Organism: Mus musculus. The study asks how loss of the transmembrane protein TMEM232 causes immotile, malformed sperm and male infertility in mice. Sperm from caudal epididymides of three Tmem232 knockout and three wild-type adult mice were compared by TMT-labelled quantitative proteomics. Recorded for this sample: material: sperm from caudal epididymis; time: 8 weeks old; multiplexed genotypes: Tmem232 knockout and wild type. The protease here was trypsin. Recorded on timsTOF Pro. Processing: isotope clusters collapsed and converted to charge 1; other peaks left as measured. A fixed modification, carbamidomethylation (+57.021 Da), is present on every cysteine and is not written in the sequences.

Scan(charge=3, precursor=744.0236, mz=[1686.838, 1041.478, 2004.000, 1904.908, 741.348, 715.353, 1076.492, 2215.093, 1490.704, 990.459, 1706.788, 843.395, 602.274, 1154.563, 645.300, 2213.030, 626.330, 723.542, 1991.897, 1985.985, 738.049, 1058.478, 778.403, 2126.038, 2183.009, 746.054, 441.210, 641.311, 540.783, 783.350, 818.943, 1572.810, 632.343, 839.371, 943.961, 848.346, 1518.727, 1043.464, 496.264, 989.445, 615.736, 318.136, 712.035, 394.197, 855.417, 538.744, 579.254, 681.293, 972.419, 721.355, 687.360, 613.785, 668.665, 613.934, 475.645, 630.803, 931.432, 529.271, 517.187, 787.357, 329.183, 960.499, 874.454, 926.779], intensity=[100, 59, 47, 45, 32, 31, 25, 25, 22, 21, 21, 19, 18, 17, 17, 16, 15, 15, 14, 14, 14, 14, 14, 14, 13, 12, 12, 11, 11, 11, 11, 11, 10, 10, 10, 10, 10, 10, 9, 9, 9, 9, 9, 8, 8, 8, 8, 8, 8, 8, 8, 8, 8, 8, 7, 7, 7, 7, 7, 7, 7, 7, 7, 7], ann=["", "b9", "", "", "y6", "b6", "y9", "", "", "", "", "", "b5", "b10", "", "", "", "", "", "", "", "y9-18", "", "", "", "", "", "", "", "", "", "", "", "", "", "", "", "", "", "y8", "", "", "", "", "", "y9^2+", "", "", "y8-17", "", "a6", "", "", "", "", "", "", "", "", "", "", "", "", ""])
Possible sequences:
- VMSHFLPNDLSFTDTYSQK	90%
Calculated mass: 2229.0412 Da
Precursor error: +3.5 ppm
Explained intensity: 23%
Bonds covered: 6 of 18
Species: Mus musculus
Order not shown by the fragments: V1-F5, P7-D9, F12-T13, D14-K19